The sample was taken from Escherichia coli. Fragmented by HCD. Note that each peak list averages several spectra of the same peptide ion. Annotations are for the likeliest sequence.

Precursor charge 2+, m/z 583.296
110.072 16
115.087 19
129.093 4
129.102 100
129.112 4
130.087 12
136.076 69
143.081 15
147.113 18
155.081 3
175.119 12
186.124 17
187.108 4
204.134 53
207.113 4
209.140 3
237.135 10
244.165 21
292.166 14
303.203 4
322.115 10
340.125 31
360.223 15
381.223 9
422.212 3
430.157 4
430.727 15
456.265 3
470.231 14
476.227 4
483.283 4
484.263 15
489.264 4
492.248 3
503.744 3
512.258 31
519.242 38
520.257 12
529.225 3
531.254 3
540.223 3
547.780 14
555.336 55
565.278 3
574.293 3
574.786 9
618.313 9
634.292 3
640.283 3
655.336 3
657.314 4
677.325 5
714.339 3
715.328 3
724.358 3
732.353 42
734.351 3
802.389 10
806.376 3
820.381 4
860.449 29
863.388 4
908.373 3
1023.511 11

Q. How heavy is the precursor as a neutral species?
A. Neutral mass = 2 × (m/z − 1.00728) = 1164.577 Da.

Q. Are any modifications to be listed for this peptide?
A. No modification to report.

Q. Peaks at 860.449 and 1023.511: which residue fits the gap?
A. With a residue mass of 163.063, tyrosine (Y) matches the gap of 163.062.

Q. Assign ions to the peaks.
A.
ion	m/z
y1 +K	147.113
y2 +G	204.134
y3 +V	303.203
y4 +G	360.223
y5 +E	489.264
y6 +E	618.313
y7 +N	732.353
y8 +K	860.449
y8^2+	430.727
y9 +Y	1023.511
y9^2+	512.258
y10^2+ +A	547.780
b2 +AA	143.081
b6	677.325
b7 +E	806.376
b8 +G	863.388
y1-H2O	129.102
y1-NH3	130.087
y2-H2O	186.124
y2-NH3	187.108
y7-H2O	714.339
y7-NH3	715.328
y8-NH3^2+	422.212
y9-NH3^2+	503.744
b5-NH3	531.254
a2	115.087
precursor-H2O^2+	574.293
precursor-NH3^2+	574.786
int YK	292.166
int NEEG	430.157
imm Y	136.076

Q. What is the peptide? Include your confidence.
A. {"AAYKNEEGVGK": "confident, 99%"}